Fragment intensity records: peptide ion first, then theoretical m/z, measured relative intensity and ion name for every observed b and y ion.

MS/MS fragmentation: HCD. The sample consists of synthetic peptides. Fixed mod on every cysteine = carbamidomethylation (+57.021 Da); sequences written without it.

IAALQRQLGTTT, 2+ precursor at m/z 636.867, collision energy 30
[120.066, 145] = y1
[185.128, 999] = b2
[221.113, 719] = y2
[256.166, 855] = b3
[322.161, 54] = y3
[327.208, 14] = b6 2+
[369.250, 109] = b4
[379.182, 51] = y4
[391.238, 118] = b7 2+
[447.780, 78] = b8 2+
[452.746, 10] = y8 2+
[492.266, 54] = y5
[497.308, 46] = b5
[509.288, 40] = y9 2+
[544.807, 18] = y10 2+
[577.338, 38] = b11 2+
[580.325, 15] = y11 2+
[620.325, 24] = y6
[653.409, 131] = b6
[776.426, 273] = y7
[781.468, 262] = b7
[894.552, 573] = b8
[904.485, 449] = y8
[951.573, 367] = b9
[1017.569, 266] = y9
[1052.621, 414] = b10
[1088.606, 480] = y10
[1153.669, 41] = b11
[1159.643, 191] = y11

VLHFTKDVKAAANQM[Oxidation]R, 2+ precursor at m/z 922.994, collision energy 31
[175.119, 80] = y1
[322.154, 17] = y2
[350.219, 999] = b3
[450.213, 29] = y3
[497.287, 318] = b4
[564.256, 28] = y4
[570.332, 40] = b10 2+
[598.335, 174] = b5
[635.293, 65] = y5
[706.330, 99] = y6
[726.430, 111] = b6
[748.388, 91] = y13 2+
[777.367, 198] = y7
[816.917, 435] = y14 2+
[841.457, 481] = b7
[873.459, 77] = y15 2+
[905.462, 223] = y8
[940.525, 387] = b8
[1004.531, 164] = y9
[1068.620, 65] = b9
[1119.557, 190] = y10
[1139.657, 40] = b10
[1210.694, 39] = b11
[1247.652, 108] = y11
[1348.700, 197] = y12
[1495.769, 98] = y13

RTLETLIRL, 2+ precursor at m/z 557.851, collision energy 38
[132.102, 340] = y1
[288.203, 421] = y2
[401.287, 117] = y3
[479.800, 157] = y8 2+
[492.303, 534] = b8 2+
[500.283, 399] = b4
[601.330, 466] = b5
[615.419, 360] = y5
[714.414, 999] = b6
[744.461, 277] = y6
[827.499, 411] = b7
[857.545, 398] = y7
[958.593, 444] = y8

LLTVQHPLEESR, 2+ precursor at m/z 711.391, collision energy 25
[175.119, 89] = y1
[227.175, 171] = b2
[262.151, 188] = y2
[328.223, 256] = b3
[427.292, 61] = b4
[434.220, 76] = y7 2+
[498.249, 88] = y8 2+
[520.236, 45] = y4
[547.783, 185] = y9 2+
[555.350, 134] = b5
[598.307, 792] = y10 2+
[633.320, 37] = y5
[654.849, 181] = y11 2+
[692.409, 454] = b6
[730.373, 999] = y6
[867.432, 632] = y7
[995.490, 399] = y8
[1094.559, 71] = y9
[1195.607, 142] = y10

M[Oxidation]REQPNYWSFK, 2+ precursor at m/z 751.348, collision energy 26
[147.113, 910] = y1
[294.181, 755] = y2
[381.213, 999] = y3
[561.245, 314] = b4
[561.245, 314] = b8 2+
[567.293, 247] = y4
[935.404, 863] = b7
[941.452, 329] = y7
[1121.483, 567] = b8
[1208.515, 725] = b9
[1355.584, 286] = b10

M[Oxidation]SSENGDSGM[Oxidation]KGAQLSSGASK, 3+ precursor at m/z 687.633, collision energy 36
[147.113, 320] = y1
[234.145, 752] = y2
[235.075, 918] = b2
[305.182, 161] = y3
[322.107, 114] = b3
[362.203, 398] = y4
[449.235, 414] = y5
[517.285, 235] = y11 2+
[536.267, 760] = y6
[619.314, 95] = y13 2+
[649.352, 444] = y7
[662.830, 280] = y14 2+
[748.854, 302] = y16 2+
[777.410, 271] = y8
[805.876, 271] = y17 2+
[848.447, 239] = y9
[870.397, 123] = y18 2+
[905.469, 999] = y10
[913.913, 195] = y19 2+
[1033.564, 189] = y11

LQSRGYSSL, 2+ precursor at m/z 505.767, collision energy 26
[132.102, 266] = y1
[219.134, 389] = y2
[242.150, 300] = b2
[306.166, 71] = y3
[329.182, 10] = b3
[353.188, 26] = b6 2+
[396.704, 44] = b7 2+
[440.220, 122] = b8 2+
[449.225, 89] = y8 2+
[485.283, 32] = b4
[526.251, 7] = y5
[542.305, 25] = b5
[682.352, 36] = y6
[705.368, 253] = b6
[769.384, 999] = y7
[792.400, 463] = b7
[879.432, 488] = b8
[897.442, 291] = y8

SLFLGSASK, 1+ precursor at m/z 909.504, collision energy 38
[147.113, 226] = y1
[201.123, 999] = b2
[234.145, 495] = y2
[305.182, 246] = y3
[348.192, 553] = b3
[392.214, 255] = y4
[449.235, 473] = y5
[461.276, 26] = b4
[518.297, 29] = b5
[562.320, 209] = y6
[605.329, 8] = b6
[709.388, 100] = y7